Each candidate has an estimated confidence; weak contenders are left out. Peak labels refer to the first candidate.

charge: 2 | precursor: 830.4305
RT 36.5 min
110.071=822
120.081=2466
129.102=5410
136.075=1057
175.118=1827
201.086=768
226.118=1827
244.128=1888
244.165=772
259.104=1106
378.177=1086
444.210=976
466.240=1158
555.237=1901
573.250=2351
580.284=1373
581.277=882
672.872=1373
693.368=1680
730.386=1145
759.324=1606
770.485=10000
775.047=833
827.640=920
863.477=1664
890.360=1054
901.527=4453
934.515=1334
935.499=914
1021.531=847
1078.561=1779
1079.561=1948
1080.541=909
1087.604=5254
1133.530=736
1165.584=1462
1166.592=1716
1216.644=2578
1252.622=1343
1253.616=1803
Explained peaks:
| m/z | ion |
|---|---|
| 175.118 | y1 |
| 201.086 | b2 |
| 244.128 | int DK |
| 444.210 | b4 |
| 555.237 | b5-18 |
| 573.250 | b5 |
| 672.872 | y11^2 |
| 730.386 | y12^2 |
| 759.324 | b6 |
| 770.485 | y7 |
| 890.360 | b7 |
| 901.527 | y8 |
| 1087.604 | y9 |
| 1216.644 | y10 |
Proposed peptide: AEDKEWMPVTKLGR (near certain)
PTMs: none
Chemical formula: C73H118N20O22S
Monoisotopic mass: 1658.8450 Da
Mass error: +0.9 ppm
Explained intensity: 50%
Protein match: Small ribosomal subunit protein uS5 (RPS2, P15880)
Location: 55-68
Organism: Homo sapiens
Measured neutral mass: 1658.846 Da
Stretches of unproven order: A1-E2, P8-G13

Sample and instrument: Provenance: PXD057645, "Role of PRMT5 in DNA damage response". Sample species: Homo sapiens. The study examines PRMT5, a symmetric arginine dimethyltransferase, and its interacting nuclear and mitochondrial proteins in human cells, and evaluates arginine methylation of these partners. The protein sample was treated with trypsin for digestion. Run on Orbitrap Exploris 240, fragmented with HCD.